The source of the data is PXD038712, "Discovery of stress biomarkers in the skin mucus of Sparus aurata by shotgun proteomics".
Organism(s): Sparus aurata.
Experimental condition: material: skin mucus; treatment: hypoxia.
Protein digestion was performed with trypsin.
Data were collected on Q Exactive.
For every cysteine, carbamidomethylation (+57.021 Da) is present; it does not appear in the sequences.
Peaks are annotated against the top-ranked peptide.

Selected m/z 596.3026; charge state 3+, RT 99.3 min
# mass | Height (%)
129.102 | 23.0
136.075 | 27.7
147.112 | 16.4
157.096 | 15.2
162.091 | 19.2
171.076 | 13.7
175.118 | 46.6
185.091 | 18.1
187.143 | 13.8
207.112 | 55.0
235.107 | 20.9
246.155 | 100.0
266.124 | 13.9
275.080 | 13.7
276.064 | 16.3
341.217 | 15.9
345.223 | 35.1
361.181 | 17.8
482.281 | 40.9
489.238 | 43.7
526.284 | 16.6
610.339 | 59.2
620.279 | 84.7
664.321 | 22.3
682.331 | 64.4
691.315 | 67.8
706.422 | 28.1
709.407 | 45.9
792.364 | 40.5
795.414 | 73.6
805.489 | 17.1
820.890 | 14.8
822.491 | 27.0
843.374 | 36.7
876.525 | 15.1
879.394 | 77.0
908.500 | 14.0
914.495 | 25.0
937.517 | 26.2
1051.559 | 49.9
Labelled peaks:
175.12  y(1) +R
246.16  y(2) +A
361.18  y(3) +D
489.24  y(4) +Q
620.28  y(5) +M
691.32  y(6) +A
792.36  y(7) +T
879.39  y(8) +S
682.33  b(6)
795.41  b(7) +L
908.50  b(8) +L
664.32  b(6)-H2O
266.12  internal HQ
Top hit: LMHQTALLSTAMQDAR (high, 99%)
Modified residues: none
Theoretical neutral mass: 1785.8866 Da
Mass error: -0.3 ppm
Share of listed intensity explained: 49%
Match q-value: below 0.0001
Protein: thioredoxin-disulfide reductase (NADPH) (TXNRD3, A0A671UZH0)
Residues: 185-200
Stretches of unproven order: L1-A6
Probably co-isolated: FSDCNLNDLVQHGLR, charge 3, m/z 596.62; its peaks: b(2) 235.11, y(3) 345.22, y(4) 482.28, y(5) 610.34, y(6) 709.41, y(7) 822.49, y(8) 937.52, y(9) 1051.56